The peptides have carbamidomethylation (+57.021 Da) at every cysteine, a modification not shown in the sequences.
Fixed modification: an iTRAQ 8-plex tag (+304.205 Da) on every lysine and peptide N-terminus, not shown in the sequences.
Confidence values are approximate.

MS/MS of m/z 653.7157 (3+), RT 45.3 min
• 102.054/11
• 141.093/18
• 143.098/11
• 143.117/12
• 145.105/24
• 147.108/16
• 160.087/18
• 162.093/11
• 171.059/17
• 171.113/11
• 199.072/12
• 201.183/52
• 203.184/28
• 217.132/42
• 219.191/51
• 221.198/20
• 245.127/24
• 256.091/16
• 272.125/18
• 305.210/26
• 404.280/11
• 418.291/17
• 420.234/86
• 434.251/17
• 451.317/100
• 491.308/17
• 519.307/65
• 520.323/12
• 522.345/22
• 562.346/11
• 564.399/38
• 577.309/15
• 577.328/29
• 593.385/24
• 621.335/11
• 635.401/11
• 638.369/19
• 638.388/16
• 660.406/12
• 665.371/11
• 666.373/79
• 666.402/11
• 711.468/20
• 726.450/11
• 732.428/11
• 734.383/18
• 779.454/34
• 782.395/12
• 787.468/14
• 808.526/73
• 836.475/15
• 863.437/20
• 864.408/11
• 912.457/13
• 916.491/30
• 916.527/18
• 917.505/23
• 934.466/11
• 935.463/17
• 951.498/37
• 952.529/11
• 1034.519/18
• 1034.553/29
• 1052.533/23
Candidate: DVFLGDTVPFIK
P(correct): 0.99
Chemical formula: C79[13C]14H147N19[15N]2O24; Calculated mass: 1958.1338 Da; Bond coverage: 10 of 11; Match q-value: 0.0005; Species: Mus musculus
Annotated peaks: [(451.317, "y1"), (564.399, "y2"), (711.468, "y3"), (808.526, "y4"), (562.346, "y7(2+)"), (420.234, "b1"), (519.307, "b2"), (666.373, "b3"), (779.454, "b4"), (836.475, "b5"), (951.498, "b6"), (1034.553, "b7-18"), (491.308, "a2"), (638.388, "a3"), (143.117, "int(LG-28)"), (171.113, "int(LG)"), (217.132, "int(PF-28)"), (245.127, "int(PF)"), (305.210, "cleaved tag")]

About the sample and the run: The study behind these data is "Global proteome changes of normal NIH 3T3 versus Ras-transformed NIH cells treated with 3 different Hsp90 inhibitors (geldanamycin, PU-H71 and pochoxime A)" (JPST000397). The sample analysed here came from Mus musculus. Conditions of this sample: material: cultured fibroblast cells; time: 24 h treatment; medium: DMEM with 10% fetal bovine serum; mixed in run: normal NIH-3T3 and Ras-transformed NIH-3T3 cells treated with vehicle (DMSO), geldanamycin, PU-H71 or pochoxime A. Digestion of the proteins employed trypsin. What were the spectra measured on? TripleTOF 5600.